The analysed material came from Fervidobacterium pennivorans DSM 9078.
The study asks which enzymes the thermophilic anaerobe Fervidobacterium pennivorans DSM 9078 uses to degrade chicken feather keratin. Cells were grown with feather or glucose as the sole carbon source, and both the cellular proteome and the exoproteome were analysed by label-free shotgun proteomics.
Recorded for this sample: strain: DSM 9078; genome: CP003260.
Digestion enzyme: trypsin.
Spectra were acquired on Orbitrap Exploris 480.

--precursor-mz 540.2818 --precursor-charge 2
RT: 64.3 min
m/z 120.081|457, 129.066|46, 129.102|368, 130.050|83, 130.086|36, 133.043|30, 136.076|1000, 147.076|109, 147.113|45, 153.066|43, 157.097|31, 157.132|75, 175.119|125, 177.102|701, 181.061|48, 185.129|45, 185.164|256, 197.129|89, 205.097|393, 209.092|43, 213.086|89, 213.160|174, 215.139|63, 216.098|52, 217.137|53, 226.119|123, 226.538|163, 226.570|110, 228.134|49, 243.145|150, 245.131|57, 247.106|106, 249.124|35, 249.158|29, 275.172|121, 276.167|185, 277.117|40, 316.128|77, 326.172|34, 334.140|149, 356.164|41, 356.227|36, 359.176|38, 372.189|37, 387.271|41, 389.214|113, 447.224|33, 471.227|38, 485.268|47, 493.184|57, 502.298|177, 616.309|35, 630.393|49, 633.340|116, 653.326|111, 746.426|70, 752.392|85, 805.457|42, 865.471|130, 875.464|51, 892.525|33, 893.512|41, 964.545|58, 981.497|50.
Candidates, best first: {"GFELMLNKQ": "99%"}
Modifications: none
Monoisotopic mass: 1078.5481 Da
Termini: one end was not made by the enzyme
Residues whose order the peaks leave open: G1-F2
Matched peaks: 120.081 (Imm-F) | 129.066 (y1-H2O) | 130.050 (y1-NH3) | 147.076 (y1) | 177.102 (a2) | 205.097 (b2) | 275.172 (y2) | 316.128 (b3-H2O) | 334.140 (b3) | 356.227 (LNK internal) | 359.176 (MLN internal) | 372.189 (y3-NH3) | 389.214 (y3) | 447.224 (b4) | 485.268 (y4-NH3) | 502.298 (y4) | 616.309 (y5-NH3) | 633.340 (y5) | 746.426 (y6) | 875.464 (y7)